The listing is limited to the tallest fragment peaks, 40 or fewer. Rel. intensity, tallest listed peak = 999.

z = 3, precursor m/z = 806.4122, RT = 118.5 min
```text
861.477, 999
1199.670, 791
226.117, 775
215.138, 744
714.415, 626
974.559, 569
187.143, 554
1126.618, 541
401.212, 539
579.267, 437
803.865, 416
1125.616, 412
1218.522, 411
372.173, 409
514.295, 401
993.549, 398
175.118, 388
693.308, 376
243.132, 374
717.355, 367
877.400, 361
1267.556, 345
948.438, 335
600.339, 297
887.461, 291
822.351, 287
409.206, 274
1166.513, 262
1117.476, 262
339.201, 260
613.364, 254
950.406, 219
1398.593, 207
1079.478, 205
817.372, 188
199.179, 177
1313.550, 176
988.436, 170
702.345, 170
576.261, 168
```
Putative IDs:
1. KIEEAMDGNETPQLFTVLPER (probable, 90%)
Elemental formula: C105H169N27O36S | Calculated mass: 2416.1944 Da | Intensity explained: 44% | Bonds covered: 12 of 20 | Protein match: Splicing factor 3b, subunit 2 (SF3B2, A0A671VAC5) | Residues: 756-776 | Protein's organism: Sparus aurata | Order taken from the database: K1-M6, G8-N9, P12-Q13, P19-E20
Peak annotations: y7 at 861.48, y10 at 1199.67, y6 at 714.42, y8 at 974.56, y3 at 401.21, b11 at 1218.52, int IEE at 372.17, y4 at 514.30, y1 at 175.12, y10++ at 600.34, b10 at 1117.48, int PQL at 339.20, y5 at 613.36, b7 at 817.37, b9 at 988.44, b6 at 702.35

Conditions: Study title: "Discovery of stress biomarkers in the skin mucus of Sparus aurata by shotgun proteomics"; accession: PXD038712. Taxonomy: Sparus aurata. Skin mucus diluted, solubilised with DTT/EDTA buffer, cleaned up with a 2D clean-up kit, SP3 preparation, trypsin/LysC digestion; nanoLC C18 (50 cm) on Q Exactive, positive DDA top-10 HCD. Conditions of this sample: material: skin mucus; treatment: hypoxia. Digestion was done with trypsin. What were the spectra measured on? Q Exactive.